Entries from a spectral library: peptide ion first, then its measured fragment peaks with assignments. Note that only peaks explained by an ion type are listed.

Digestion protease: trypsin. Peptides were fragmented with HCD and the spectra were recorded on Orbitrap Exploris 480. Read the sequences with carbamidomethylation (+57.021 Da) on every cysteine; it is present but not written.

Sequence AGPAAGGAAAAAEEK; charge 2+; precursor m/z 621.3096
129.102 <50>(y1-H2O) 130.086 <13>(y1-NH3)
147.112 <27>(y1) 198.124 <8>(a3)
200.102 <16>(internal AAG) 226.118 <63>(b3)
240.133 <19>(internal PAA) 257.125 <7>(internal AAGG)
258.145 <12>(y2-H2O) 269.160 <33>(a4)
276.156 <20>(y2) 297.155 <36>(b4)
354.177 <13>(internal PAAGG) 368.192 <30>(b5)
387.188 <9>(y3-H2O) 405.197 <16>(y3)
476.235 <22>(y4) 547.271 <20>(y5)
618.311 <20>(y6) 689.346 <11>(y7)
874.423 <100>(y10) 945.465 <57>(y11)
Estimated probability: 98%

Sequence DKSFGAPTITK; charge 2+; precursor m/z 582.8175
120.080 <10>(immonium F) 129.102 <100>(y1-H2O)
130.086 <12>(y1-NH3) 147.112 <21>(y1)
226.118 <24>(b2-H2O) 244.129 <18>(b2)
248.160 <11>(y2) 313.150 <5>(b3-H2O)
331.159 <6>(b3) 559.343 <17>(y5)
687.403 <13>(y7) 834.471 <14>(y8)
921.500 <28>(y9)
Estimated probability: 99%

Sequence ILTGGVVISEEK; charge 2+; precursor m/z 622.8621
129.101 <90>(y1-H2O) 130.085 <24>(y1-NH3)
147.112 <44>(y1) 199.179 <100>(a2)
216.097 <16>(internal TGG) 227.174 <40>(b2)
258.145 <11>(y2-H2O) 315.165 <13>(internal TGGV)
492.227 <35>(y4) 605.311 <32>(y5)
704.378 <30>(y6) 860.472 <13>(y8)
917.486 <30>(y9) 1018.533 <81>(y10)
1131.617 <11>(y11)
Estimated probability: 99%